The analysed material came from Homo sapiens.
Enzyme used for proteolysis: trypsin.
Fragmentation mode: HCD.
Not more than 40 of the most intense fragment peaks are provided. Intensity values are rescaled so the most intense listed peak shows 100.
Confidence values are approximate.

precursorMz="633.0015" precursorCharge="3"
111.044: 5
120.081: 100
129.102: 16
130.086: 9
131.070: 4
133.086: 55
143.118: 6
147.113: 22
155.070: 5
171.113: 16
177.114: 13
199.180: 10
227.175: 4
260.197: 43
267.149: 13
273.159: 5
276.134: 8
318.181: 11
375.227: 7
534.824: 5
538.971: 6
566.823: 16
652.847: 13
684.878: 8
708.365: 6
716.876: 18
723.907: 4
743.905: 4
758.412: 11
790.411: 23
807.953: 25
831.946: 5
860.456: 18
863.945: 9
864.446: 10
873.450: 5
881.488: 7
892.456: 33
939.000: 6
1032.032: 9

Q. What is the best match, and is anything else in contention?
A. IGFFQGDIRLLM(+15.99)DDLK - confident, 99%

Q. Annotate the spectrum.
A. 120.081 (imm. F), 260.197 (y2), 892.456 (y15 2+), 790.411 (y13 2+), 147.113 (y1), 716.876 (y12 2+), 860.456 (y15-CH4SO 2+), 566.823 (y9 2+), 129.102 (y1-H2O), 171.113 (b2), 652.847 (y11 2+), 758.412 (y13-CH4SO 2+), 318.181 (b3), 864.446 (y14 2+ isotope), 199.180 (internal LL-CO), 130.086 (y1-NH3), 863.945 (y14 2+), 276.134 (internal FQ), 684.878 (y12-CH4SO 2+), 375.227 (y3), 708.365 (y12-NH3 2+), 143.118 (a2), 534.824 (y9-CH4SO 2+), 831.946 (y14-CH4SO 2+), 227.175 (internal LL)